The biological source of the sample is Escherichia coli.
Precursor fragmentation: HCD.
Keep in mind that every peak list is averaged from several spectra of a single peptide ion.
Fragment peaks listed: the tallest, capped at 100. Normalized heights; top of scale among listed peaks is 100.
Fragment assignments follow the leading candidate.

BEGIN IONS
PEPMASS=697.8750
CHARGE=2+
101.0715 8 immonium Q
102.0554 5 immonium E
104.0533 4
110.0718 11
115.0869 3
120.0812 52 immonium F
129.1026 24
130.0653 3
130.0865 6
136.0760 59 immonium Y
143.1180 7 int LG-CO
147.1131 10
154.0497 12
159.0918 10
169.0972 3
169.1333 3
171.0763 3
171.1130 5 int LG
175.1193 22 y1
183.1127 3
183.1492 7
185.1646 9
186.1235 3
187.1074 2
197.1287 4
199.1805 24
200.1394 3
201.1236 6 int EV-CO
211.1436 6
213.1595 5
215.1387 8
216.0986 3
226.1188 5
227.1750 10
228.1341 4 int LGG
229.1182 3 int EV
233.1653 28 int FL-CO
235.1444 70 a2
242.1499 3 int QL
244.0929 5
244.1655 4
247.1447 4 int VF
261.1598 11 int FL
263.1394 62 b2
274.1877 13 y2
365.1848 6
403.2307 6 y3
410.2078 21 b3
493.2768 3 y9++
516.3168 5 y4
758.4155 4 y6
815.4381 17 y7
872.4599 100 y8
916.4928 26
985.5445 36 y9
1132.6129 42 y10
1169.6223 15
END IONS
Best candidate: YVFLGGNQLEVR [99%]
Elemental formula: C64H99N17O18
Monoisotopic mass: 1393.7354 Da
Explained intensity: 71%
Backbone bonds with an ion: 9 of 11
From protein: tRNA 5-methylaminomethyl-2-thiouridine biosynthesis bifunctional protein MnmC (mnmC, P77182)
Protein positions: 40-51
Protein's organism: Escherichia coli